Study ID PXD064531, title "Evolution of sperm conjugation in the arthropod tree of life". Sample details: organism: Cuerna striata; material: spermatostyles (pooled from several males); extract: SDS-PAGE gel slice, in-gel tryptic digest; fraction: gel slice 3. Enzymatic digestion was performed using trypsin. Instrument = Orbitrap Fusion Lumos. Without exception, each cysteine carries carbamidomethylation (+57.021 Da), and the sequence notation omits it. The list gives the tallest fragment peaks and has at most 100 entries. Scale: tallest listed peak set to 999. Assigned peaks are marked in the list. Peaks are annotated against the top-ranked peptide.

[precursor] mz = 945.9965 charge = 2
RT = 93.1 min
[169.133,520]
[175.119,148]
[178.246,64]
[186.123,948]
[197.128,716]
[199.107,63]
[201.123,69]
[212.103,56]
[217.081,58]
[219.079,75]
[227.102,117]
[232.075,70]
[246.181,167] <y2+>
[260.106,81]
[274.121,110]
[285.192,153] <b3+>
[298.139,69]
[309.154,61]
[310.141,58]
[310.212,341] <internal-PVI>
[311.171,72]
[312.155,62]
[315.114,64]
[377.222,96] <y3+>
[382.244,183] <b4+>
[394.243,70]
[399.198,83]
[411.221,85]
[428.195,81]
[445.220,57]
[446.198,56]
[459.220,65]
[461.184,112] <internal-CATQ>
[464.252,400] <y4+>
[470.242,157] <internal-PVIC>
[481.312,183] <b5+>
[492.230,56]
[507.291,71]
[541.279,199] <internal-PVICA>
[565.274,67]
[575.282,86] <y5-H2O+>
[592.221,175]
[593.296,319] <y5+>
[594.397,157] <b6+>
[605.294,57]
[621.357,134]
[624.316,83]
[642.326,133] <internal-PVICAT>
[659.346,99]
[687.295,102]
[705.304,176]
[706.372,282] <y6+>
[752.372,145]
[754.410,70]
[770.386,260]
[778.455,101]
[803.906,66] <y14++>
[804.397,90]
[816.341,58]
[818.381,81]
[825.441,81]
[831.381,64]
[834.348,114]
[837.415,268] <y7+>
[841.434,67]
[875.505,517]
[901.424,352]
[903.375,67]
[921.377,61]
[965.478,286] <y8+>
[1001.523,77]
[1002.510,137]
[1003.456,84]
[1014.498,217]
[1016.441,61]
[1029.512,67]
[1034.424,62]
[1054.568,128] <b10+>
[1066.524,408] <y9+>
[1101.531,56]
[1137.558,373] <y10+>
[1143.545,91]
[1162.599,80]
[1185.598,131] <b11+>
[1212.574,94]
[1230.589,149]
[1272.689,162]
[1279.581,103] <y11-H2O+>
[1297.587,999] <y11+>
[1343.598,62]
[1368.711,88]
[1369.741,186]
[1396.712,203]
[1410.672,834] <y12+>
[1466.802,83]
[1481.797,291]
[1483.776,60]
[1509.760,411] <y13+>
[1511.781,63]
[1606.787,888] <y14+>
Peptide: VGKPVICATQMLESMVK
Estimated probability: 99%
Also possible: nothing close
Monoisotopic mass: 1889.9777 Da | Precursor error: +0.4 ppm | Backbone bonds with an ion: 13 of 16 | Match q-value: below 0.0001